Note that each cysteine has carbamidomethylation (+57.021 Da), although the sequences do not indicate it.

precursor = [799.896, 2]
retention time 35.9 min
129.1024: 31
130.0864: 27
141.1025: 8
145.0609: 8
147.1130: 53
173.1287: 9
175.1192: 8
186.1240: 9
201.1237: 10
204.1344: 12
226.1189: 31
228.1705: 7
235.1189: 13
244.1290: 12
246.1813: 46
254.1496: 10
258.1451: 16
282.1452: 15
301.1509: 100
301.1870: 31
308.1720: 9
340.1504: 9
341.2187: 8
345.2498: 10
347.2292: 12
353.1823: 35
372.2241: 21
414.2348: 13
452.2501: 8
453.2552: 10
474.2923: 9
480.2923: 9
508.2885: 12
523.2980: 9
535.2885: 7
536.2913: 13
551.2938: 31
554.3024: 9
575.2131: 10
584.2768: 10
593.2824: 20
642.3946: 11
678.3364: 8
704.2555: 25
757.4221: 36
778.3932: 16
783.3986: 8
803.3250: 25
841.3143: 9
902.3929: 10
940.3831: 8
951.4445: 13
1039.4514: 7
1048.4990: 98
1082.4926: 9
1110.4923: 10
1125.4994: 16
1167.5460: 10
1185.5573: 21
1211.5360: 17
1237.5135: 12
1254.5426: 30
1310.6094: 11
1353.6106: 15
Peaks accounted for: 147.1130 is y1 +K; 246.1813 is y2 +V; 345.2498 is y3 +V; 474.2923 is y4 +E; 951.4445 is y8; 1048.4990 is y9 +P; 1185.5573 is y10 +H; 593.2824 is y10 2+; 678.3364 is y12 2+ +GI; 145.0609 is b1 +(+43.01)-T; 244.1290 is b2 +V; 301.1509 is b3 +G; 414.2348 is b4 +I; 551.2938 is b5 +H; 1125.4994 is b10; 1254.5426 is b11 +E; 1353.6106 is b12 +V; 129.1024 is y1-H2O; 130.0864 is y1-NH3; 228.1705 is y2-H2O; 1167.5460 is y10-H2O; 584.2768 is y10-H2O 2+; 226.1189 is b2-H2O; 523.2980 is a5; 235.1189 is int(HP); 308.1720 is int(GIH); 575.2131 is int(PTCSE); 704.2555 is int(PTCSEE)
Sequences that fit:
1. (+43.01)-TVGIHPTCSEEVVK (confidence 0.99)
Elemental formula: C67H111N19O24S
Theoretical neutral mass: 1597.7770 Da
Bond coverage: 10 of 13
Taxon: Homo sapiens
Neutral mass: 1597.777 Da

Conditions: organism=Homo sapiens. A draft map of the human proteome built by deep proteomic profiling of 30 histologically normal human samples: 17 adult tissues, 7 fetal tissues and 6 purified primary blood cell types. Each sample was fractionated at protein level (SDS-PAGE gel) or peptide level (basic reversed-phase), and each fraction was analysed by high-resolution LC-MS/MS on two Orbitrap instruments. Recorded for this sample: clinical group: histologically normal; time: adult; material: CD4+ T cells; extract: basic reversed-phase peptide fractionation; method: basic reversed-phase fractionation, LTQ Orbitrap Elite; fraction: 20. Digestion of the proteins employed trypsin. Fragmentation = HCD.